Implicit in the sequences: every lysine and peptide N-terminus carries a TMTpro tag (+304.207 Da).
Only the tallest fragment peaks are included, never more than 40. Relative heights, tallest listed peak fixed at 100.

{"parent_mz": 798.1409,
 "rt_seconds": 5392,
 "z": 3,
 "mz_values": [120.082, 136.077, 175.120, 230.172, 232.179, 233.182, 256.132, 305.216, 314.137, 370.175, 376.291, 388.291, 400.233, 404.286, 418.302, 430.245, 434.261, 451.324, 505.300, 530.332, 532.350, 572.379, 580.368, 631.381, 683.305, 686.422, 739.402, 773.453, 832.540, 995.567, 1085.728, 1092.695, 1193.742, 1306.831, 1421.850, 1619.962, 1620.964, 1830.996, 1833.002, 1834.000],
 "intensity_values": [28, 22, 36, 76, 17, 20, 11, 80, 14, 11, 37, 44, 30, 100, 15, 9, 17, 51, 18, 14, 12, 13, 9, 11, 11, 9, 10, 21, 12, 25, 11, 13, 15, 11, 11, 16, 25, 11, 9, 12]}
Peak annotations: Imm-F (120.082), y1 (175.120), internal PAS (256.132), tag ion (305.216), internal PTD (314.137), internal PASN (370.175), a1 (376.291), y3 (400.233), b1 (404.286), b3 (572.379), b5 (773.453), y4 (832.540), y6 (1092.695), y7 (1193.742), y8 (1306.831), y9 (1421.850), y11 (1619.962), y11 isotope (1620.964)
Candidate peptides:
1. VPASNPTDITFLKPQR (confident, 99%)
Modifications: only the fixed ones | Calculated monoisotopic mass: 2391.3771 Da | Backbone bonds with an ion: 10 of 15 | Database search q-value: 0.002 | Protein match: Protein cordon-bleu (Cobl, Q5NBX1) | Residues: 923-938 | Observed mass: 2391.401 Da | Order not fixed by the main ion series: P2-A3, S4-N5, P6-T7, F11-L12, P14-Q15

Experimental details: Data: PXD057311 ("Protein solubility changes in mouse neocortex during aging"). The biological source of the sample is Mus musculus. Protein cleavage by trypsin. The peptide ions were fragmented by HCD; the mass spectrometer was Orbitrap Exploris 480.